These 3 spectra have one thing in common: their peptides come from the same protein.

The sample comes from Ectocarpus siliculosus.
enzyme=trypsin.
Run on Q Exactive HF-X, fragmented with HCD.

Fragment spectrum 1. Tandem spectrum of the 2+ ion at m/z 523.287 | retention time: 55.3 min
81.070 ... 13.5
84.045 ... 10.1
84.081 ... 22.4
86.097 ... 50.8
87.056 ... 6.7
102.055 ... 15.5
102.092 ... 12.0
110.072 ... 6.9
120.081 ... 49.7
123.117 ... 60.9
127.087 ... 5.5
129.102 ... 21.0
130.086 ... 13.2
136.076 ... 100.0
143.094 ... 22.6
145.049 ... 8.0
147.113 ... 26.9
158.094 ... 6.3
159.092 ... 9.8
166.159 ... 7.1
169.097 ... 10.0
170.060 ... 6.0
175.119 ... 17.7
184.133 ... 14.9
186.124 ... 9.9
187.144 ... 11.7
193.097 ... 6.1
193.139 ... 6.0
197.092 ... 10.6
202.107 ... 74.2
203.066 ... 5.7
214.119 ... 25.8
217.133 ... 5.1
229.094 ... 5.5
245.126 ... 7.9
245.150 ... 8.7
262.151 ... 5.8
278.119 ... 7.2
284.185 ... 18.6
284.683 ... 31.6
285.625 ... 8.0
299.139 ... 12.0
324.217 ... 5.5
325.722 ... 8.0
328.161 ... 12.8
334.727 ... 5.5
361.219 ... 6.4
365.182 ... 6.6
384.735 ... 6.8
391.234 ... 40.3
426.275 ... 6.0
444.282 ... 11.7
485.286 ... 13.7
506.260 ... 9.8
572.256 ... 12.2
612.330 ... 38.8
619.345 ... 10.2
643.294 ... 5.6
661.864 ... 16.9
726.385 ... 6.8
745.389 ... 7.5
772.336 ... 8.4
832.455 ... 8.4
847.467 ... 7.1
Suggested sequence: VNNVIDPFK - 99%
Fragment annotation: 84.081 = imm. K-NH3, 86.097 = imm. L/I, 87.056 = imm. N, 120.081 = imm. F, 129.102 = y1-H2O, 130.086 = y1-NH3, 147.113 = y1, 186.124 = a2, 197.092 = b2-NH3, 214.119 = b2, 328.161 = b3, 391.234 = y3, 506.260 = y4, 619.345 = y5, 832.455 = y7
Probable co-eluting peptide: WRNDAEVGYRPEFLVSR, charge 4, m/z 524.27; its peaks: 175.119 = y1, 262.151 = y2, 361.219 = y3, 572.256 = b4, 643.294 = b5, 772.336 = b6, 847.467 = y7

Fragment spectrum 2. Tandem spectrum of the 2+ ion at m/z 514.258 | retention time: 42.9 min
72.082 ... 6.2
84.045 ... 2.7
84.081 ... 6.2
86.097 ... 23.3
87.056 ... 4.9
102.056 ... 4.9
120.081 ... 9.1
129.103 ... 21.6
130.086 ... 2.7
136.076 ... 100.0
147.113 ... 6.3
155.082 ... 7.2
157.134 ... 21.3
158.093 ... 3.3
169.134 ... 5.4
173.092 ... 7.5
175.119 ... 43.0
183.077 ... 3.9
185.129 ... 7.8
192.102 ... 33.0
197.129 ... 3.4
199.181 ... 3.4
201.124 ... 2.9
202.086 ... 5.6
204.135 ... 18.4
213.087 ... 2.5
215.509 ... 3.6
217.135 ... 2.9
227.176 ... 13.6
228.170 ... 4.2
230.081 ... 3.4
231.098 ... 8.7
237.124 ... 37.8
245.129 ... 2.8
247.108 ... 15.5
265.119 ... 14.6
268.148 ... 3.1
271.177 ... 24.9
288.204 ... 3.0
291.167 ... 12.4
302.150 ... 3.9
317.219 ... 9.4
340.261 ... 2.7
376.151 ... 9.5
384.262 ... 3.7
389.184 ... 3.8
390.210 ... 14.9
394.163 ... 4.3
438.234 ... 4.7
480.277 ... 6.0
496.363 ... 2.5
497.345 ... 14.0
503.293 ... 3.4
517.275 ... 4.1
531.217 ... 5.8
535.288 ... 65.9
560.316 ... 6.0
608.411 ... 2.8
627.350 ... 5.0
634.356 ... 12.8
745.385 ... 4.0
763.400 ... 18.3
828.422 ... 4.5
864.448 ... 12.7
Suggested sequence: YTEVPFGSK - 99%
Fragment annotation: 72.082 = imm. V, 84.045 = imm. E-H2O, 84.081 = imm. K-NH3, 102.056 = imm. E, 120.081 = imm. F, 129.103 = y1-H2O, 130.086 = y1-NH3, 136.076 = imm. Y, 147.113 = y1, 169.134 = internal-VP-CO, 197.129 = internal-VP, 213.087 = internal-TE-H2O, 217.135 = internal-PF-CO, 231.098 = internal-TE, 237.124 = a2, 245.129 = internal-PF, 247.108 = b2-H2O, 265.119 = b2, 268.148 = y5++, 291.167 = y3, 302.150 = internal-PFG, 376.151 = b3-H2O, 389.184 = internal-PFGS, 394.163 = b3, 438.234 = y4, 517.275 = y5-H2O, 535.288 = y5, 634.356 = y6, 745.385 = y7-H2O, 763.400 = y7, 864.448 = y8
Probable co-eluting peptide: AIVKPVFNNGISQR, charge 3, m/z 514.96; its peaks: 175.119 = y1, 185.129 = b2, 390.210 = y3, 503.293 = y4, 560.316 = y5, 608.411 = b6

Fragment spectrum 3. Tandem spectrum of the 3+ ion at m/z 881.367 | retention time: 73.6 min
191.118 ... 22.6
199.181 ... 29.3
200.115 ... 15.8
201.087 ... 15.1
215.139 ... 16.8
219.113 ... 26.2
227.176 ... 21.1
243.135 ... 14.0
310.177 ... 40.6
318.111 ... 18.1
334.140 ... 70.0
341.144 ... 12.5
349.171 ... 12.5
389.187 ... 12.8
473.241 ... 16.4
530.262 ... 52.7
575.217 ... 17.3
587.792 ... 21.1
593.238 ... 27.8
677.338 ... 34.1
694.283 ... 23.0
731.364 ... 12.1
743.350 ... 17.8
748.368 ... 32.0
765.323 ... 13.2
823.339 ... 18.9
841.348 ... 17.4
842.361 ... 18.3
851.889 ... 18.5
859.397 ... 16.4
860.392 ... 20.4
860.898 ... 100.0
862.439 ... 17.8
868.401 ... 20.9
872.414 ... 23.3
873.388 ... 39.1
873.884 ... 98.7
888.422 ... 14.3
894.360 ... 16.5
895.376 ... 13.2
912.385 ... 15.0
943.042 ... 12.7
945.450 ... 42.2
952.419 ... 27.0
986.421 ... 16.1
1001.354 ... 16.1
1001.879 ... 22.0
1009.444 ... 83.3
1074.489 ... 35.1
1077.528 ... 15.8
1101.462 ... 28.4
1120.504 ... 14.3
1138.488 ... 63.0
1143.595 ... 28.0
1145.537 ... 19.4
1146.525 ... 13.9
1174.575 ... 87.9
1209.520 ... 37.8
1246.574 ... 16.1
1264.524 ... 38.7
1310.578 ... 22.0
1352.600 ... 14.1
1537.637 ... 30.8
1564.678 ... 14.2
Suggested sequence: FADMQTFAGESM(+15.99)TAEGGM(+15.99)AFGYYK - 99%
Fragment annotation: 191.118 = a2, 219.113 = b2, 310.177 = y2, 318.111 = internal-ADM, 334.140 = b3, 473.241 = y3, 530.262 = y4, 593.238 = b5, 677.338 = y5, 694.283 = b6, 748.368 = y6, 823.339 = b7-H2O, 841.348 = b7, 888.422 = y8-CH4SO, 895.376 = b8-NH3, 912.385 = b8, 945.450 = y9-CH4SO, 952.419 = y8, 1009.444 = y9, 1074.489 = y10-CH4SO, 1138.488 = y10, 1209.520 = y11, 1246.574 = y12-CH4SO, 1310.578 = y12

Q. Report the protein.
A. TCTP domain-containing protein (Esi_0134_0028, D7FJI8).

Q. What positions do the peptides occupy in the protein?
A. VNNVIDPFK (71-79), YTEVPFGSK (80-88), FADMQTFAGESMTAEGGMAFGYYK (134-157).

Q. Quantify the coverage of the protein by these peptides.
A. Together they cover 42 out of 177 residues (24%).